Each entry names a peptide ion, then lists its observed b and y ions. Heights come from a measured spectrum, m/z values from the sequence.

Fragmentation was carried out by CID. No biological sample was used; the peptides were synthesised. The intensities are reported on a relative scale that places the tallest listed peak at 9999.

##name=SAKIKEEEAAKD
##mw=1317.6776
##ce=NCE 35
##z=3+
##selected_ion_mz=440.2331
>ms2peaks
131.574; 659 y2++
134.045; 769 y1
159.076; 769 b2
200.631; 220 b4++
262.140; 769 y2
264.679; 110 b5++
287.171; 330 b3
329.200; 549 b6++
333.177; 879 y3
393.721; 879 b7++
396.175; 1428 y7++
400.255; 1208 b4
404.214; 1758 y4
458.243; 659 b8++
460.222; 659 y8++
493.761; 1208 b9++
516.764; 4614 y9++
528.350; 549 b5
529.280; 2527 b10++
533.257; 989 y5
580.812; 9999 y10++
593.327; 4284 b11++
616.330; 989 y11++
657.393; 220 b6
662.299; 659 y6
786.436; 110 b7
791.342; 330 y7
986.515; 220 b9
1032.521; 110 y9
1057.552; 769 b10

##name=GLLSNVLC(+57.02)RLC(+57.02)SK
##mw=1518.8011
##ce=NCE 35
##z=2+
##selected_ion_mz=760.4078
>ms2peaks
234.145; 500 y2
284.197; 300 b3
371.229; 200 b4
394.175; 1700 y3
468.741; 300 y7++
485.272; 100 b5
507.260; 1100 y4
518.276; 300 y8++
563.824; 300 b10++
575.297; 1000 y9++
584.340; 800 b6
618.813; 2900 y10++
663.361; 1999 y5
675.355; 4299 y11++
687.355; 200 b12++
697.424; 500 b7
731.897; 9999 y12++
823.391; 3701 y6
857.455; 200 b8
936.475; 5698 y7
1013.556; 1400 b9
1035.544; 1700 y8
1126.640; 2400 b10
1149.587; 1300 y9
1236.619; 1899 y10
1286.671; 2500 b11
1349.703; 200 y11
1373.703; 1000 b12

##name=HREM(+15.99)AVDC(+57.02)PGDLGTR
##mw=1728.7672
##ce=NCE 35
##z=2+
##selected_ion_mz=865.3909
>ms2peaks
446.272; 7499 y4
715.373; 500 y7
855.378; 6498 b7
875.404; 9999 y8
1284.510; 5000 b11

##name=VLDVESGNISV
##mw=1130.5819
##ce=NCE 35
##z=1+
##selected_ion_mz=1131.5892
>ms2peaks
556.298; 300 b5
576.299; 400 y6
643.330; 200 b6
700.351; 200 b7
705.341; 400 y7
804.410; 200 y8
814.394; 1300 b8
919.437; 100 y9
927.478; 9999 b9
1014.510; 2099 b10

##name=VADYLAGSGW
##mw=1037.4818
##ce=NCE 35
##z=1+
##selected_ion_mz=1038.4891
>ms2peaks
406.172; 235 y4
449.203; 118 b4
477.209; 3647 y5
562.287; 1999 b5
590.293; 2353 y6
633.324; 7997 b6
690.346; 3999 b7
753.357; 2118 y7
777.378; 9999 b8
834.399; 8354 b9
868.384; 1529 y8
939.421; 118 y9

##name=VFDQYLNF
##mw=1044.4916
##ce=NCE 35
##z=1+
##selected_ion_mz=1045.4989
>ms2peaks
362.171; 900 b3
393.213; 200 y3
490.230; 1000 b4
556.277; 600 y4
653.293; 5400 b5
684.335; 300 y5
766.377; 7797 b6
799.362; 800 y6
880.420; 9999 b7

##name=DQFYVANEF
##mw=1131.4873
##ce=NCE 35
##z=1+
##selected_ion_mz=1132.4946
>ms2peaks
391.161; 200 b3
554.225; 900 b4
579.277; 1400 y5
653.293; 2300 b5
724.330; 1899 b6
742.341; 600 y6
838.373; 1300 b7
889.409; 800 y7
967.416; 9999 b8
1017.468; 300 y8

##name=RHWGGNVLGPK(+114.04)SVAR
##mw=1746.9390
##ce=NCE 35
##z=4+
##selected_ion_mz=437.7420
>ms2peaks
147.587; 400 b2++
175.119; 700 y1
198.768; 200 b5+++
240.627; 400 b3++
246.156; 900 y2
257.821; 100 y6+++
269.138; 500 b4++
276.828; 200 y7+++
294.167; 1500 b2
297.648; 300 b5++
307.500; 100 b8+++
314.522; 100 y8+++
326.507; 100 b9+++
337.701; 100 y5++
345.224; 1300 y3
347.545; 100 y9+++
354.670; 2800 b6++
358.858; 300 b10+++
385.560; 500 y10+++
386.227; 9999 y6++
404.204; 7900 b7++
414.738; 8900 y7++
423.574; 6498 y12+++
432.257; 3200 y4
460.746; 1800 b8++
468.581; 400 b12+++
471.280; 1400 y8++
480.247; 1800 b3
485.600; 1300 y13+++
489.257; 4599 b9++
520.814; 400 y9++
525.283; 400 b14+++
531.287; 200 y14+++
537.268; 400 b4
577.836; 300 y10++
594.290; 100 b5
606.346; 500 y11++
634.857; 600 y12++
658.852; 200 b11++
674.394; 600 y5
708.332; 600 b6
727.897; 400 y13++
771.447; 400 y6
807.401; 700 b7
828.469; 900 y7
920.485; 300 b8
977.506; 200 b9